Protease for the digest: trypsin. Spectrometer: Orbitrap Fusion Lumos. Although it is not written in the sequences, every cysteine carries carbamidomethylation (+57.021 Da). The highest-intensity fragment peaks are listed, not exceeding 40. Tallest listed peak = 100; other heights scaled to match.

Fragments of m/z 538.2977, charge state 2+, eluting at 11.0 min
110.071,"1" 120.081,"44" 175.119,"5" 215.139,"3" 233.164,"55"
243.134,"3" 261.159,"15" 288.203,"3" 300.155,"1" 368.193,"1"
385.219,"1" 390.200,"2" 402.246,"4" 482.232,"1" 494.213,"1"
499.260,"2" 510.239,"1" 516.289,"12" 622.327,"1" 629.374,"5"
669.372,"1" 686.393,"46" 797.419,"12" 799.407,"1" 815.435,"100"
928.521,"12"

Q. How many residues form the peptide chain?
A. Number of residues: 9.

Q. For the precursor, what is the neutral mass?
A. A neutral mass of 1074.581 Da follows from (m/z − 1.00728) × 2.

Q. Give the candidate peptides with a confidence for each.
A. FLEGLNNLR, 0.99

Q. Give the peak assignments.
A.
  120.081 immonium F
  175.119 y1+
  215.139 int. LE-CO
  233.164 a2+
  243.134 int. LE
  261.159 b2+
  288.203 y2+
  300.155 int. LEG
  385.219 y3-NH3+
  390.200 b3+
  402.246 y3+
  499.260 y4-NH3+
  516.289 y4+
  629.374 y5+
  669.372 y6-NH3+
  686.393 y6+
  797.419 y7-H2O+
  815.435 y7+
  928.521 y8+

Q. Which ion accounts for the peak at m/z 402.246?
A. m/z 402.246 is due to y3+, that is, the last 3 residues (NLR), charge 1+.

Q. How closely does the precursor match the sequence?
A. Calculated m/z: 538.2984; error: -1.3 ppm.

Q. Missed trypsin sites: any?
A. None present.